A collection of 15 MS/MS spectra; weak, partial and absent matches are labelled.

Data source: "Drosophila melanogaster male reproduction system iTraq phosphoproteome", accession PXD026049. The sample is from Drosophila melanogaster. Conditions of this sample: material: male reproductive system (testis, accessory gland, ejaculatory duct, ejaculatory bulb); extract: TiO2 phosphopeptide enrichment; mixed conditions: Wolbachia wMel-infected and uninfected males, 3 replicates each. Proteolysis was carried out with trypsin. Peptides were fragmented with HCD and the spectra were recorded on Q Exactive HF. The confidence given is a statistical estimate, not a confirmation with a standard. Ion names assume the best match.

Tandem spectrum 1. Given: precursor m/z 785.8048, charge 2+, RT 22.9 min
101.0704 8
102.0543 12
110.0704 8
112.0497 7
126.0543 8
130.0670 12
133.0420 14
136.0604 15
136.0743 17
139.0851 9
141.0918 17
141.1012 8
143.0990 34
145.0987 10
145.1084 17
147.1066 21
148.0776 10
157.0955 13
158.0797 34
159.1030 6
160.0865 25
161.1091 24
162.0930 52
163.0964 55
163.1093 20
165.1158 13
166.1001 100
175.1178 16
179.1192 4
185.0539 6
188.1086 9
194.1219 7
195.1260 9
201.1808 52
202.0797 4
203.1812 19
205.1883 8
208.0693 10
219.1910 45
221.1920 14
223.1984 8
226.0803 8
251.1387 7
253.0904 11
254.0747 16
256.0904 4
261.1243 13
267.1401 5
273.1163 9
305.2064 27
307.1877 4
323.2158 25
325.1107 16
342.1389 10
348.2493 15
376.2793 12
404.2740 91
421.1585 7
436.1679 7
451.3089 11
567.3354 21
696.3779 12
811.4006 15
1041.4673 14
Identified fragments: [(404.2740, "b1 +[iTRAQ8plex]-V"), (567.3354, "b2 +Y"), (696.3779, "b3 +E"), (811.4006, "b4 +D"), (273.1163, "y3-98"), (376.2793, "a1"), (102.0543, "imm E"), (133.0420, "imm C(cam)"), (136.0743, "imm Y")]
Proposed sequence: [iTRAQ8plex]-VYEDNDC[Carbamidomethyl]S[Phospho]NA
ID confidence: 98%

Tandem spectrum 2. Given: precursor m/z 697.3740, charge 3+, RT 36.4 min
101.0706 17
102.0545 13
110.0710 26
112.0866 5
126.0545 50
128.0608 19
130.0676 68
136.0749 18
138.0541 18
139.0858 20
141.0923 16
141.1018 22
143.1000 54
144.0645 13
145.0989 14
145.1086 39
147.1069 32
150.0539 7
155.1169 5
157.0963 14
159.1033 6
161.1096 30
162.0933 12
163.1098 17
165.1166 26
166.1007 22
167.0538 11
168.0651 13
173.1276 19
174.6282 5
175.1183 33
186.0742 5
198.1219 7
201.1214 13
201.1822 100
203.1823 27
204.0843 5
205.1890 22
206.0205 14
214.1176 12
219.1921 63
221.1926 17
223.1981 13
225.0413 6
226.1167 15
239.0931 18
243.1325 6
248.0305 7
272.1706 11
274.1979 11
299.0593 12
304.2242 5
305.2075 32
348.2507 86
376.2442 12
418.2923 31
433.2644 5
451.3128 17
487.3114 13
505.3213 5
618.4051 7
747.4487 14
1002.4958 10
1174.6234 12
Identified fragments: [(175.1183, "y1 +R"), (418.2923, "b1 +[iTRAQ8plex]-L"), (505.3213, "b2 +S"), (618.4051, "b3 +L"), (747.4487, "b4 +E"), (1174.6234, "y8-98"), (487.3114, "b2-18"), (102.0545, "imm E"), (112.0866, "imm R-17"), (305.2075, "cleaved tag")]
Proposed sequence: [iTRAQ8plex]-LSLEAPS[Phospho]DTANK[iTRAQ8plex]R
ID confidence: 45%
Other candidates: [iTRAQ8plex]-LSLEAPSDT[Phospho]ANK[iTRAQ8plex]R [45%]
The site of the modification is ambiguous.

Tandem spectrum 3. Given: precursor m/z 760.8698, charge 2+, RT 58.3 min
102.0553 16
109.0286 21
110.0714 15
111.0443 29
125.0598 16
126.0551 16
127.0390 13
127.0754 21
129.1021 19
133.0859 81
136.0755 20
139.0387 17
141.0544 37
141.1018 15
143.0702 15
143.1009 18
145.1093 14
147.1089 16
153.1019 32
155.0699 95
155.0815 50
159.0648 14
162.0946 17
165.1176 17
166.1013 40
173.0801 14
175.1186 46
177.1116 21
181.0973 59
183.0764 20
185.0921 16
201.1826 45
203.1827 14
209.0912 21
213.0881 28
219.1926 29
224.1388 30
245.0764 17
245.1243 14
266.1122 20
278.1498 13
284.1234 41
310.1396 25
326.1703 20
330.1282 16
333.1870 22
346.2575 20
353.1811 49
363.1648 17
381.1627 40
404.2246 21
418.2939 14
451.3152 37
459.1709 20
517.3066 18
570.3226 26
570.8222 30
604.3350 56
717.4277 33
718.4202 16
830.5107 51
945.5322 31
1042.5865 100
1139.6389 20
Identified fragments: [(175.1186, "y1 +R"), (333.1870, "y3 +AS"), (404.2246, "y4 +A"), (517.3066, "y5 +L"), (604.3350, "y6 +S"), (717.4277, "y7 +L"), (830.5107, "y8 +L"), (945.5322, "y9 +D"), (1042.5865, "y10 +P"), (1139.6389, "y11 +P"), (570.3226, "y11(2+)"), (245.1243, "y2-17"), (183.0764, "b2-18"), (284.1234, "b3-98"), (102.0553, "a1"), (310.1396, "internal PPD"), (326.1703, "internal PDL"), (570.8222, "y11(2+) M+1")]
Proposed sequence: [Acetyl]-SAT[Phospho]PPDLLSLAASR
ID confidence: 85%
Other candidates: [Acetyl]-S[Phospho]ATPPDLLSLAASR [10%]
The site of the modification is ambiguous.

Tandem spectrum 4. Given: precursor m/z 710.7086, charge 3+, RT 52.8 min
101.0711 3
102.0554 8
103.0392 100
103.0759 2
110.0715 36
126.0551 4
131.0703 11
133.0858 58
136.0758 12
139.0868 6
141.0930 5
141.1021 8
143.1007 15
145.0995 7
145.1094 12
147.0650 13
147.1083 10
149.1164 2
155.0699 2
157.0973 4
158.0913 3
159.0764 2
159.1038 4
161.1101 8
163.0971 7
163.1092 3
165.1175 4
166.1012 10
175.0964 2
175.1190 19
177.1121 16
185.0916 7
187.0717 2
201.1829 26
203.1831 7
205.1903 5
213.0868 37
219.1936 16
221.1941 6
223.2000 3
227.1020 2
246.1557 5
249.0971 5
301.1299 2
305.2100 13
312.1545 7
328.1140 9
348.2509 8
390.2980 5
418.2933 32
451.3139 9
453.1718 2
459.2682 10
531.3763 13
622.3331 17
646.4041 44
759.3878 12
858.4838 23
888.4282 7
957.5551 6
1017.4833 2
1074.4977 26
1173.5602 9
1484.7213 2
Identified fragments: [(175.1190, "y1 +R"), (246.1557, "y2 +A"), (459.2682, "y4 +NV"), (622.3331, "y5 +Y"), (759.3878, "y6 +H"), (888.4282, "y7 +E"), (1017.4833, "y8 +E"), (1074.4977, "y9 +G"), (1173.5602, "y10 +V"), (1484.7213, "y13 +PDV"), (418.2933, "b1 +[iTRAQ8plex]-I"), (531.3763, "b2 +L"), (646.4041, "b3 +D"), (858.4838, "b5 +PD"), (957.5551, "b6 +V"), (158.0913, "y1-17"), (390.2980, "a1"), (312.1545, "internal PDV"), (328.1140, "internal DPD"), (453.1718, "internal GEEH"), (102.0554, "imm E"), (110.0715, "imm H"), (136.0758, "imm Y"), (305.2100, "cleaved tag")]
Proposed sequence: [iTRAQ8plex]-ILDPDVVGEEHYNVAR
ID confidence: 99%

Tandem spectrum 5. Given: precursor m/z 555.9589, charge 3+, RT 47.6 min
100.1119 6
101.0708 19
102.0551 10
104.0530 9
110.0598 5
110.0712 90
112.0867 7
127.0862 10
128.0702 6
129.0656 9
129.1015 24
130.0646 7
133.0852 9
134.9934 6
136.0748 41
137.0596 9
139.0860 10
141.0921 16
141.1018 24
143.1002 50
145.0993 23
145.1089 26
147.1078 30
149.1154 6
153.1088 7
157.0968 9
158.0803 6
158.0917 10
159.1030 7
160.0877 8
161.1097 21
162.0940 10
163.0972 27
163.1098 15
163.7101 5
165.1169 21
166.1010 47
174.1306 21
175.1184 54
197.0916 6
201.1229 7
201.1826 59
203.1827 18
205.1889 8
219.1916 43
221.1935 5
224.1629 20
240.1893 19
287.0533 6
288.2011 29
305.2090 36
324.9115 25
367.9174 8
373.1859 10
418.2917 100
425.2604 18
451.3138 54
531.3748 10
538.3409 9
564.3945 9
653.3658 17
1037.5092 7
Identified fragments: [(175.1184, "y1 +R"), (288.2011, "y2 +L"), (425.2604, "y3 +H"), (538.3409, "y4 +L"), (653.3658, "y5 +D"), (418.2917, "b1 +[iTRAQ8plex]-L"), (531.3748, "b2 +I"), (158.0917, "y1-17"), (1037.5092, "y9-98"), (110.0712, "imm H"), (112.0867, "imm R-17"), (305.2090, "cleaved tag")]
Proposed sequence: [iTRAQ8plex]-LINS[Phospho]SNDLHLR
ID confidence: 60%
Other candidates: [iTRAQ8plex]-LINSS[Phospho]NDLHLR [40%]
The site of the modification is ambiguous.

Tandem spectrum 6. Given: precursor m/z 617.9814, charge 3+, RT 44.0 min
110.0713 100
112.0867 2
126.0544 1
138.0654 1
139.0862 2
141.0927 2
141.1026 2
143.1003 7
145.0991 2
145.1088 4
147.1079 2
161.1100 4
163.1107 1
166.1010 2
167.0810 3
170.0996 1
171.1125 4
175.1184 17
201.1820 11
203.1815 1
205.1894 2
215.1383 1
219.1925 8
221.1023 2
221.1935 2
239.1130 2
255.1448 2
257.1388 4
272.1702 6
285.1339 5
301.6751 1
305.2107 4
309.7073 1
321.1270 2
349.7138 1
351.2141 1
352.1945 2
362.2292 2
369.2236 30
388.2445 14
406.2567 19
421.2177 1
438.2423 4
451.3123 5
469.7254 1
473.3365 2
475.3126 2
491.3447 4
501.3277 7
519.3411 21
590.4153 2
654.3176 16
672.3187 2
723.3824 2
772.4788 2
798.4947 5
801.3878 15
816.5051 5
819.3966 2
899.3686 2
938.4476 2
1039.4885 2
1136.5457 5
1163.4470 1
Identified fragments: [(175.1184, "y1 +R"), (272.1702, "y2 +P"), (369.2236, "y3 +P"), (899.3686, "y7"), (406.2567, "b1 +[iTRAQ8plex]-T"), (519.3411, "b2 +I"), (816.5051, "b5 +VPT"), (255.1448, "y2-17"), (351.2141, "y3-18"), (352.1945, "y3-17"), (438.2423, "y4-98"), (654.3176, "y6-98"), (801.3878, "y7-98"), (938.4476, "y8-98"), (469.7254, "y8-98(2+)"), (1039.4885, "y9-98"), (1136.5457, "y10-98"), (501.3277, "b2-18"), (798.4947, "b5-18"), (491.3447, "a2"), (590.4153, "a3"), (221.1023, "internal TH-18"), (239.1130, "internal TH"), (257.1388, "internal HF-28"), (285.1339, "internal HF"), (110.0713, "imm H"), (112.0867, "imm R-17"), (305.2107, "cleaved tag")]
Proposed sequence: [iTRAQ8plex]-TIVPTHFSES[Phospho]PPR
ID confidence: 98%

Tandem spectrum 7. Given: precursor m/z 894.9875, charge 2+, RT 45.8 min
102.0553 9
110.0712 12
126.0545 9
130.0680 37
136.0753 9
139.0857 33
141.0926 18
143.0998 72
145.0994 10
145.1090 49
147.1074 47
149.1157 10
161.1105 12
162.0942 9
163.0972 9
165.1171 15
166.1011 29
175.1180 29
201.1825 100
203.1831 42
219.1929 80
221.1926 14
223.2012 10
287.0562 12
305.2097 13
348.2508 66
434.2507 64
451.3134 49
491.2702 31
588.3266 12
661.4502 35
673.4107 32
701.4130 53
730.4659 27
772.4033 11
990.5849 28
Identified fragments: [(451.3134, "y1 +K[iTRAQ8plex]"), (661.4502, "y3 +PI"), (434.2507, "b1 +[iTRAQ8plex]-E"), (491.2702, "b2 +G"), (588.3266, "b3 +P"), (701.4130, "b4 +I"), (730.4659, "y4-98"), (990.5849, "y6-98"), (673.4107, "a4"), (102.0553, "imm E"), (136.0753, "imm Y"), (305.2097, "cleaved tag")]
Proposed sequence: [iTRAQ8plex]-EGPIPYS[Phospho]PIK[iTRAQ8plex]
ID confidence: 99%

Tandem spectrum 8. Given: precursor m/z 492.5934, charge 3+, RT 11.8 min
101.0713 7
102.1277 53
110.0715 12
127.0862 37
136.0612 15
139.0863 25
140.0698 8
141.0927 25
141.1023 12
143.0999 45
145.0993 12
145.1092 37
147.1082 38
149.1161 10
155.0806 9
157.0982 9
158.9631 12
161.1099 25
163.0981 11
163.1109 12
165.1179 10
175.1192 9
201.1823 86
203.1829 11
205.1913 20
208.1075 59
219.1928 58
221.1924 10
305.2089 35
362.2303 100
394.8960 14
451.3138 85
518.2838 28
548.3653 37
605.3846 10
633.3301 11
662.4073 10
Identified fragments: [(451.3138, "y1 +K[iTRAQ8plex]"), (548.3653, "y2 +P"), (605.3846, "y3 +G"), (662.4073, "y4 +G"), (362.2303, "b1 +[iTRAQ8plex]-G"), (518.2838, "b3-98"), (305.2089, "cleaved tag")]
Proposed sequence: [iTRAQ8plex]-GSS[Phospho]PTGGPK[iTRAQ8plex]
ID confidence: 80%
Other candidates: [iTRAQ8plex]-GS[Phospho]SPTGGPK[iTRAQ8plex] [15%]
The site of the modification is ambiguous.

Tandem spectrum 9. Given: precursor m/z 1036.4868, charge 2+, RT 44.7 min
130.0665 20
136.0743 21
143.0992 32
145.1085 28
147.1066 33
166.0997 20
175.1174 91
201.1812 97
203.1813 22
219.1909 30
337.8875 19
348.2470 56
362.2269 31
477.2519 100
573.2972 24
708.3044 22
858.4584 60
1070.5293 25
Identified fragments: [(175.1174, "y1 +R"), (573.2972, "y5"), (858.4584, "y8 +LTA"), (1070.5293, "y10 +PD"), (362.2269, "b1 +[iTRAQ8plex]-G"), (477.2519, "b2 +D")]
Proposed sequence: [iTRAQ8plex]-GDAC[Carbamidomethyl]IT[Phospho]PDLTAPSVDR
ID confidence: 90%

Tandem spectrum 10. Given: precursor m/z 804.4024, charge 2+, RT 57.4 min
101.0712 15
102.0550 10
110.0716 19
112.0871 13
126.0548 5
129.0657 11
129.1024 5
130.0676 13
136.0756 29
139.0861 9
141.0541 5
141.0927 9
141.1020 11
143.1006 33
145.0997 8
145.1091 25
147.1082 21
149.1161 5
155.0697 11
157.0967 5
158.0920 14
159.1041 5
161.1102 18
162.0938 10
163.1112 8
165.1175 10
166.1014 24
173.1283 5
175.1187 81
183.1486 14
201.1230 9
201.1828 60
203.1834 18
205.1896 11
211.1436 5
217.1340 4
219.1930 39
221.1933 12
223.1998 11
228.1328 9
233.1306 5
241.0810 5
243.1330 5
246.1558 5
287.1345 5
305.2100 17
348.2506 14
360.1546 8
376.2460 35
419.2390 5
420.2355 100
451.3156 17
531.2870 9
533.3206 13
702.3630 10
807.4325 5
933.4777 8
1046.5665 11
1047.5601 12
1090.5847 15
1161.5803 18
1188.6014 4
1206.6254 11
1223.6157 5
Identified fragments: [(175.1187, "y1 +R"), (531.2870, "y4 +NLE"), (807.4325, "y6 +YL"), (420.2355, "b1 +[iTRAQ8plex]-D"), (533.3206, "b2 +I"), (158.0920, "y1-17"), (287.1345, "y2-17"), (1090.5847, "y9-98"), (102.0550, "imm E"), (112.0871, "imm R-17"), (136.0756, "imm Y"), (305.2100, "cleaved tag")]
Proposed sequence: [iTRAQ8plex]-DITS[Phospho]YLNLER
ID confidence: 75%
Other candidates: [iTRAQ8plex]-DIT[Phospho]SYLNLER [25%]
The site of the modification is ambiguous.

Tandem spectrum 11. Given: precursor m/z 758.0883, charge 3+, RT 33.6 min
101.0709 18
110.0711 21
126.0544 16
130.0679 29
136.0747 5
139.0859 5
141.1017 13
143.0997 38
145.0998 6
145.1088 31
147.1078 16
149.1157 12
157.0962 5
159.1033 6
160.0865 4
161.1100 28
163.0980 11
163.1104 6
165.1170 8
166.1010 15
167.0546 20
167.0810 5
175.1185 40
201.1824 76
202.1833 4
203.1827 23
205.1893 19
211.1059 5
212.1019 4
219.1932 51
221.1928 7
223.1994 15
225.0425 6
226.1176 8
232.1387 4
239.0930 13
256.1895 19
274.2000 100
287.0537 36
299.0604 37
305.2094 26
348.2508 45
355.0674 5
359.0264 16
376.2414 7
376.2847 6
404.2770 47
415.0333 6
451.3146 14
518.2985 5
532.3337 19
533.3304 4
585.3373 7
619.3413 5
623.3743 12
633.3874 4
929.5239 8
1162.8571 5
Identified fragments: [(175.1185, "y1 +R"), (518.2985, "y4 +TIE"), (619.3413, "y5 +T"), (623.3743, "y8(2+) +PPK[iTRAQ8plex]"), (404.2770, "b1 +[iTRAQ8plex]-V"), (532.3337, "b2 +Q"), (633.3874, "b3 +T"), (929.5239, "b6-98"), (376.2847, "a1"), (101.0709, "imm Q"), (305.2094, "cleaved tag")]
Proposed sequence: [iTRAQ8plex]-VQTQVS[Phospho]PPK[iTRAQ8plex]TTIER
ID confidence: 90%

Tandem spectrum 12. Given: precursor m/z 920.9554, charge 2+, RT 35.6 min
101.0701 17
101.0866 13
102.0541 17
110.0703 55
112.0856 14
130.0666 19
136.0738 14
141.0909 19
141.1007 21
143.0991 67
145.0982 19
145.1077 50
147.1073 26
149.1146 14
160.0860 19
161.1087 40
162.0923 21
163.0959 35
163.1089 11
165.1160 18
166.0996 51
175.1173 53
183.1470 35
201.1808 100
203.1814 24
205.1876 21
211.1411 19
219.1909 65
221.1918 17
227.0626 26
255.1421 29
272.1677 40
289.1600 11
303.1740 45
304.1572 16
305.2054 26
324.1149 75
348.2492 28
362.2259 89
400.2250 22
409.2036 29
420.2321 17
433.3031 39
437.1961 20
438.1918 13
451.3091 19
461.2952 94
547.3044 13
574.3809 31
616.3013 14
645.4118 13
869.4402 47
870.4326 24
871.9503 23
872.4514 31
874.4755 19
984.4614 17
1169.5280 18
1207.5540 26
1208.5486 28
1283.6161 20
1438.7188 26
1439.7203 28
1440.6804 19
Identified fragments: [(175.1173, "y1 +R"), (272.1677, "y2 +P"), (400.2250, "y3 +Q"), (616.3013, "y5 +SE"), (362.2259, "b1 +[iTRAQ8plex]-G"), (461.2952, "b2 +V"), (574.3809, "b3 +I"), (645.4118, "b4 +A"), (874.4755, "b6 +ND"), (255.1421, "y2-17"), (869.4402, "y8-98"), (984.4614, "y9-98"), (1169.5280, "y11-98"), (1208.5486, "b9-17"), (433.3031, "a2"), (871.9503, "prec-98(2+)"), (101.0701, "imm Q"), (102.0541, "imm E"), (112.0856, "imm R-17"), (872.4514, "prec-98(2+) M+1")]
Proposed sequence: [iTRAQ8plex]-GVIANDAIS[Phospho]SEQPR
ID confidence: 90%
Other candidates: [iTRAQ8plex]-GVIANDAISS[Phospho]EQPR [10%]
The site of the modification is ambiguous.

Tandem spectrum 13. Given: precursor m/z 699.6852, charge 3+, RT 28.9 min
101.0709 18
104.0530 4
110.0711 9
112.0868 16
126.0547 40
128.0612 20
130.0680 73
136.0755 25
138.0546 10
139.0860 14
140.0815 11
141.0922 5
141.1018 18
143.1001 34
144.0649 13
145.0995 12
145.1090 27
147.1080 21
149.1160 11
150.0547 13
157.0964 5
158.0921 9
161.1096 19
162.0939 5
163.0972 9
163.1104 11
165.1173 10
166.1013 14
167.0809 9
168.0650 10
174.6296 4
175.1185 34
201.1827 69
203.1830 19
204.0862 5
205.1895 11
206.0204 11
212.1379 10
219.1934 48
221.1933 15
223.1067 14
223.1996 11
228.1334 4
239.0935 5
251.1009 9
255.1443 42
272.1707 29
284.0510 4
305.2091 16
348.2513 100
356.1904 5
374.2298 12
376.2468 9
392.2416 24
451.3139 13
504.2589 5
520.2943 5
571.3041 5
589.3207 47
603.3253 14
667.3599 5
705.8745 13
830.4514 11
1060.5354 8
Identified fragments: [(175.1185, "y1 +R"), (272.1707, "y2 +P"), (504.2589, "y4 +MT"), (603.3253, "y5 +V"), (830.4514, "y7 +QV"), (1060.5354, "y9 +TE"), (705.8745, "y12(2+) +PPR"), (392.2416, "b1 +[iTRAQ8plex]-S"), (520.2943, "b2 +Q"), (158.0921, "y1-17"), (255.1443, "y2-17"), (356.1904, "y3-17"), (589.3207, "b3-98"), (101.0709, "imm Q"), (104.0530, "imm M"), (112.0868, "imm R-17"), (305.2091, "cleaved tag")]
Proposed sequence: [iTRAQ8plex]-SQS[Phospho]PPRTEQVVMTPR
ID confidence: 98%

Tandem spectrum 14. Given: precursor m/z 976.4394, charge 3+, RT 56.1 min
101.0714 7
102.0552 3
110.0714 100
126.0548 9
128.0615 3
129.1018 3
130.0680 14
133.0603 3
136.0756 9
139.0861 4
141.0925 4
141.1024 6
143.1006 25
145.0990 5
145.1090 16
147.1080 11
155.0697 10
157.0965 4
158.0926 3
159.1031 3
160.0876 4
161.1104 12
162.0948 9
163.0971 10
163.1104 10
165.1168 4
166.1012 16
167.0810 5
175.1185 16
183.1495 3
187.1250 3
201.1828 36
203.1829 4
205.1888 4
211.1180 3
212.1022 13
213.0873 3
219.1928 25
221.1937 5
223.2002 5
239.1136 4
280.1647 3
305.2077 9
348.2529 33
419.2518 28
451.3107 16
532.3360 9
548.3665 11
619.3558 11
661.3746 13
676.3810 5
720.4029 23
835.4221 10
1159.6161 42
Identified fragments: [(175.1185, "y1 +R"), (619.3558, "y5"), (720.4029, "y6 +T"), (835.4221, "y7 +D"), (1159.6161, "y10 +PNI"), (419.2518, "b1 +[iTRAQ8plex]-N"), (532.3360, "b2 +I"), (661.3746, "b3 +E"), (158.0926, "y1-17"), (102.0552, "imm E"), (110.0714, "imm H")]
Proposed sequence: [iTRAQ8plex]-NIEIS[Phospho]DDEDDTHPNIDTPSLFR
ID confidence: 75%
Other candidates: [iTRAQ8plex]-NIEISDDEDDT[Phospho]HPNIDTPSLFR [15%]
The site of the modification is ambiguous.

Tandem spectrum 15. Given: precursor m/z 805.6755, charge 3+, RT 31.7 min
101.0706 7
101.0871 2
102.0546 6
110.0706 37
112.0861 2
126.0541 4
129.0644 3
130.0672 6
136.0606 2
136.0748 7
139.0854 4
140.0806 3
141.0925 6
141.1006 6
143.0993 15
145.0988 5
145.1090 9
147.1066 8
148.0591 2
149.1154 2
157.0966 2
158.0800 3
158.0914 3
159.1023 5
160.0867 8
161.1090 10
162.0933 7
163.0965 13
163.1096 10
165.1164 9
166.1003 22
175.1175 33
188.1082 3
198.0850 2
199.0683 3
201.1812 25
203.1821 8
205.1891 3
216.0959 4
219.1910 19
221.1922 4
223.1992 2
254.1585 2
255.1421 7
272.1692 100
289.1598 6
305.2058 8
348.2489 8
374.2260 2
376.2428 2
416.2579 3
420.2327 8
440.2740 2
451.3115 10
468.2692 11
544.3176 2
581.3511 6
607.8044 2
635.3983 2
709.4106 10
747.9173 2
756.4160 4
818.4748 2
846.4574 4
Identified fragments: [(175.1175, "y1 +R"), (272.1692, "y2 +P"), (468.2692, "b1 +[iTRAQ8plex]-Y"), (581.3511, "b2 +L"), (709.4106, "b3 +Q"), (846.4574, "b4 +H"), (158.0914, "y1-17"), (254.1585, "y2-18"), (255.1421, "y2-17"), (440.2740, "a1"), (818.4748, "a4"), (101.0706, "imm Q"), (102.0546, "imm E"), (110.0706, "imm H"), (112.0861, "imm R-17"), (136.0748, "imm Y")]
Proposed sequence: [iTRAQ8plex]-YLQHHGGDFS[Phospho]DEEEDPR
ID confidence: 90%